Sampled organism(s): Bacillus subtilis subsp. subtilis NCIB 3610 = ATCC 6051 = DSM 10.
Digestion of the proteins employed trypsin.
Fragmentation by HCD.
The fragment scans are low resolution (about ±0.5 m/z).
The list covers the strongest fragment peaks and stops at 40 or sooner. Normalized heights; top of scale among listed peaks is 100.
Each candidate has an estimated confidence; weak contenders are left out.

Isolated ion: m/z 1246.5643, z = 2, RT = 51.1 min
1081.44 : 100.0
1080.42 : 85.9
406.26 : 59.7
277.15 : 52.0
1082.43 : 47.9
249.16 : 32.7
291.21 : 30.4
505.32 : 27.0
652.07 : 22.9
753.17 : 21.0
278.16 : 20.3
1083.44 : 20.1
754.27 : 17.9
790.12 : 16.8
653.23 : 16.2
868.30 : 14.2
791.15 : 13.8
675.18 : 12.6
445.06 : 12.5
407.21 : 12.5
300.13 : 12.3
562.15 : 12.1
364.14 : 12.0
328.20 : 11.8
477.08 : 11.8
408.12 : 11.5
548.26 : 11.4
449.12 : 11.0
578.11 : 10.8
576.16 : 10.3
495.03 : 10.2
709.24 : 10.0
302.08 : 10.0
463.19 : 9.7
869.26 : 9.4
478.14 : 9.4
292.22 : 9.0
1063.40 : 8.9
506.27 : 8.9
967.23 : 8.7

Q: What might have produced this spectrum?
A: LYMSVDM[+15.9949]EGISGLPDDTFVDSGK (99%)

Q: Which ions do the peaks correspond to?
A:
249.16,a2
277.15,b2
291.21,y3
406.26,y4
407.21,y4 isotope
477.08,b4-H2O
495.03,b4
505.32,y5
506.27,y5 isotope
576.16,b5-H2O
652.07,y6
709.24,b6
753.17,y7
868.30,y8
869.26,y8 isotope
967.23,b8-H2O
1063.40,y10-NH3
1080.42,y10

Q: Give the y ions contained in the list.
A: y3, y4, y5, y6, y7, y8 and y10.

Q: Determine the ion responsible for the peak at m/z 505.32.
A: What appears at m/z 505.32 is y5, namely the last 5 residues (VDSGK), charge 1+.